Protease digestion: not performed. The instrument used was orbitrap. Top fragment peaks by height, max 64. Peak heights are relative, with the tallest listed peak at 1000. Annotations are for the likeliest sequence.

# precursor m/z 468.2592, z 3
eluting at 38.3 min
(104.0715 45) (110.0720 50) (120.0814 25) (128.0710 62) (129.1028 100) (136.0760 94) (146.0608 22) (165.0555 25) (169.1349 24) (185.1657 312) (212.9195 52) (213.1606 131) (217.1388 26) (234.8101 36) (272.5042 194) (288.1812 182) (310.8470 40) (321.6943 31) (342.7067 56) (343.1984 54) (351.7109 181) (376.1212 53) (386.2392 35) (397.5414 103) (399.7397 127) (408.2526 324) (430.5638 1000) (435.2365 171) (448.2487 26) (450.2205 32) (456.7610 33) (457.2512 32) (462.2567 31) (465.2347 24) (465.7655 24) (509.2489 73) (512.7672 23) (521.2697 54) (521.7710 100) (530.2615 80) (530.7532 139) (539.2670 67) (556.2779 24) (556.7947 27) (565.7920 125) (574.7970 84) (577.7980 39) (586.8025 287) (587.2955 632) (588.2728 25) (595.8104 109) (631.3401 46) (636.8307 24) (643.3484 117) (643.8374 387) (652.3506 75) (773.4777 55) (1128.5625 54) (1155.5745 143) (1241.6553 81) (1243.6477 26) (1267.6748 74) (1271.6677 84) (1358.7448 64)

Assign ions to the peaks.
- 408.2526: y6++
- 465.7655: y7++ +D
- 595.8104: y9++ +ME
- 397.5414: y9+++
- 652.3506: y10++ +L
- 435.2365: y10+++
- 213.1606: b2+ +VL
- 588.2728: b5+ +MED
- 1271.6677: b10+
- 399.7397: y6-NH3++
- 456.7610: y7-H2O++
- 457.2512: y7-NH3++
- 521.7710: y8-NH3++
- 586.8025: y9-H2O++
- 587.2955: y9-NH3++
- 643.3484: y10-H2O++
- 643.8374: y10-NH3++
- 185.1657: a2+
- 462.2567: precursor-H2O+++
- 376.1212: internal-MED

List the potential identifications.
{"VLMEDRRTNRL": 0.98}